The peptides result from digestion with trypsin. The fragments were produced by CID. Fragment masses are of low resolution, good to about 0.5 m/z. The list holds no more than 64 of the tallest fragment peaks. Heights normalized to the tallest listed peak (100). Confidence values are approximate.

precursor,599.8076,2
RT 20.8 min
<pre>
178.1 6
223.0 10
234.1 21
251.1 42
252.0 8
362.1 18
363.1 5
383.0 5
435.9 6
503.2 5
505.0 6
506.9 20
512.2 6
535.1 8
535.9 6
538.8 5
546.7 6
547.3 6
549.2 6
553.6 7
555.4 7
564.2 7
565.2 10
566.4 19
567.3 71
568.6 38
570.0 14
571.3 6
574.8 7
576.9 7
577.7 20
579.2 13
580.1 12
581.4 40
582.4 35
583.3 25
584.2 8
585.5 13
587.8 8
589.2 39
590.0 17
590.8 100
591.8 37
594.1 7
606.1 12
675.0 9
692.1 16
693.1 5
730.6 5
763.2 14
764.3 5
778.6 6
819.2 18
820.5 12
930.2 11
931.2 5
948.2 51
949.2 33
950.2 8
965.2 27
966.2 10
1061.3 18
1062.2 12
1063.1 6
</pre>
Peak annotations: y2 (234.1) | y4 (435.9) | y5 (506.9) | y6 (606.1) | y8 (819.2) | y9 (948.2) | y10 (1061.3) | b2 (251.1) | b6 (692.1) | b7 (763.2) | b9 (965.2) | y9-H2O (930.2) | b3-H2O (362.1) | b6-NH3 (675.0) | a2 (223.0) | prec-H2O^2 (590.8) | b3-H2O+i (363.1) | b6+i (693.1) | b7+i (764.3) | y9+i (949.2) | b9+i (966.2) | y10+i (1062.2)
Putative IDs:
1) HLENVVASDSK (secure)
Monoisotopic mass: 1197.5990 Da
Cleavages seen: 7 of 10